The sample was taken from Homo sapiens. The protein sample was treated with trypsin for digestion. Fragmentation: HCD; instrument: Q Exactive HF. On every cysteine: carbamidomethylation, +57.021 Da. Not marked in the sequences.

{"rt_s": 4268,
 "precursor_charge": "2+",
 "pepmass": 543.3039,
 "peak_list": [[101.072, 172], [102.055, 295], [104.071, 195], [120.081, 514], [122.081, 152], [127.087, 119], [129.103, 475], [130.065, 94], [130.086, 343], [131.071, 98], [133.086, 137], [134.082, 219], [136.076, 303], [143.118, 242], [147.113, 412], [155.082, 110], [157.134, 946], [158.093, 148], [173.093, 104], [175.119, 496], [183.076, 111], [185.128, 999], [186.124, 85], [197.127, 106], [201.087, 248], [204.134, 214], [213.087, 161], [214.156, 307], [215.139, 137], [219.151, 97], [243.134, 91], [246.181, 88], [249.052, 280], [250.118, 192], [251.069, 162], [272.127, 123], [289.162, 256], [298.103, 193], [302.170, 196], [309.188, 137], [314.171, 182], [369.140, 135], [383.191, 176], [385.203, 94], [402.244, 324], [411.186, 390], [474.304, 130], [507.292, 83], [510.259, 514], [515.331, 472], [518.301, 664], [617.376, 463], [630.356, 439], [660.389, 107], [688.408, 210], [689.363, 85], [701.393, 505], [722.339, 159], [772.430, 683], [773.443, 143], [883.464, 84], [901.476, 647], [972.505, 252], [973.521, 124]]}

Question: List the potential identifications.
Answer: LAEAADLLNR (very likely)

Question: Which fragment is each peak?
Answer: 102.055 is imm(E); 157.134 is a2; 158.093 is y1-NH3; 175.119 is y1; 185.128 is b2; 289.162 is y2; 314.171 is b3; 385.203 is b4; 402.244 is y3; 515.331 is y4; 630.356 is y5; 701.393 is y6; 772.430 is y7; 883.464 is y8-H2O; 901.476 is y8; 972.505 is y9

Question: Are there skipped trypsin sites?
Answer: The peptide contains none.

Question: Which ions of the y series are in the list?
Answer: y1, y2, y3, y4, y5, y6, y7, y8 and y9.